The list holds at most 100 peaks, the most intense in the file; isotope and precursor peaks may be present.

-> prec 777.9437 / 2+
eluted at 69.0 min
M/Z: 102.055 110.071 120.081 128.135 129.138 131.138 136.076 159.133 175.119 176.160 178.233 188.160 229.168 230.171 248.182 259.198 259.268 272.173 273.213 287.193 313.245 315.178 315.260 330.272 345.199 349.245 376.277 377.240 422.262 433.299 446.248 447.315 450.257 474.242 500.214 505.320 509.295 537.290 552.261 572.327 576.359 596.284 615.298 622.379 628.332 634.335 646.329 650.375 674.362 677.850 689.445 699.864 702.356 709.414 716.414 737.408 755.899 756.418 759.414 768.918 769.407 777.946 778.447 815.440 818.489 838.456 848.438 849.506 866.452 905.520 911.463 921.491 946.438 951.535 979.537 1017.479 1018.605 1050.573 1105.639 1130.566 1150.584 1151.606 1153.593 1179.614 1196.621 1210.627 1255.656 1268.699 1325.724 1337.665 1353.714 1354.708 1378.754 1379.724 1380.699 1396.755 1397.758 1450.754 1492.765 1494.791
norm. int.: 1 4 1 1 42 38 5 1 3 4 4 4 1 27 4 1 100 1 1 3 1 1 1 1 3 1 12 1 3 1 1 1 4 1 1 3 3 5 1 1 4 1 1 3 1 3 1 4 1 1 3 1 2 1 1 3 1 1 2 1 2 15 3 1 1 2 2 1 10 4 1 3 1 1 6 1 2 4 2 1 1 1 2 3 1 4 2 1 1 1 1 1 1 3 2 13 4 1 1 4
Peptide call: [TMT6plex]-GYSLSELAEK[TMT6plex] (very high, 99%)
Molecular formula: C64[13C]8H117N13[15N]2O22
Calculated mass: 1553.8707 Da
Precursor mass error: +1.4 ppm
Share of listed intensity explained: 50%
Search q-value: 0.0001
Protein match: HTH-type transcriptional regulator SinR (sinR, P06533)
Protein positions: 14-23
Organism: Bacillus subtilis
Neutral mass: 1553.873 Da
Residues the ladder does not order: none
Peak labels:
- 376.277: y1
- 505.320: y2
- 576.359: y3
- 689.445: y4
- 818.489: y5
- 905.520: y6
- 1018.605: y7
- 1105.639: y8
- 1268.699: y9
- 287.193: b1
- 450.257: b2
- 537.290: b3
- 650.375: b4
- 737.408: b5
- 866.452: b6
- 979.537: b7
- 1050.573: b8
- 1179.614: b9
- 848.438: b6-H2O
- 259.198: a1
- 422.262: a2
- 509.295: a3
- 622.379: a4
- 709.414: a5
- 838.456: a6
- 951.535: a7
- 777.946: precursor^2+
- 102.055: immonium E
- 136.076: immonium Y
- 230.171: whole tag
- 128.135: reporter ion
- 129.138: reporter ion
- 131.138: reporter ion
- 778.447: precursor^2+ isotope

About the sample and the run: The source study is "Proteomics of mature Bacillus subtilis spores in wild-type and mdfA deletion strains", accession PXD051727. Sample origin: Bacillus subtilis PY79. Experimental condition: strain: PY79; material: mature spores; extract: high pH reversed-phase peptide fraction; fraction: 3. Enzyme: trypsin. Instrument: Orbitrap Fusion.